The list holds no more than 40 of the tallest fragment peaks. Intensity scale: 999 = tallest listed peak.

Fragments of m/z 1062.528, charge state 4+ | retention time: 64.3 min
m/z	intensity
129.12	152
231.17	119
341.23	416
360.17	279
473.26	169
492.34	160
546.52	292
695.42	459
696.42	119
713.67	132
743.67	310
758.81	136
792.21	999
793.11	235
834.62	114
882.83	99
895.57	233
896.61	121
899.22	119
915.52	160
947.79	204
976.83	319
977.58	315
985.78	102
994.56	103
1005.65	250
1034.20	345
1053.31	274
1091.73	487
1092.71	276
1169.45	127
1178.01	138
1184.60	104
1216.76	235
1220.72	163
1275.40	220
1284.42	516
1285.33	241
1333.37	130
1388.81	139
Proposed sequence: TEELKPQVEEKNLEELEEKS[Phospho]TTPPPAEPVSLPQEPPK
Match probability: 50%
Not ruled out: TEELKPQVEEKNLEELEEKSTT[Phospho]PPPAEPVSLPQEPPK (35%); TEELKPQVEEKNLEELEEKST[Phospho]TPPPAEPVSLPQEPPK (10%)
The fragments leave the site open.
From protein: Ras GTPase-activating protein-binding protein 2 (G3BP2, Q9UN86)
Peak assignments (best match):
y_15++: 792.21
b_22-H3PO4++: 1284.42
y_10: 1091.73
y_6: 695.42
y_3: 341.23
y_18++: 976.83
y_14++: 743.67
y_10++: 546.52
b_3: 360.17
y_10 iso1: 1092.71
y_8: 895.57
b_4: 473.26
y_11: 1220.72
y_1-H2O: 129.12
y_13: 1388.81
b_12++: 713.67
b_22++: 1333.37
y_21++: 1169.45
y_8 iso1: 896.61
y_6 iso1: 696.42
b_15++: 899.22
b_2: 231.17
b_14++: 834.62
y_9: 994.56

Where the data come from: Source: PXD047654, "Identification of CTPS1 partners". The sample was prepared from Homo sapiens. Sample conditions: strain: HEK293T; material: cells; extract: GFP-Trap immunoprecipitate, on-bead tryptic digest. Proteins were cut into peptides with trypsin. The fragmentation method was HCD, and the measurements were made on Orbitrap Fusion. The fragment scans are low resolution (about ±0.5 m/z).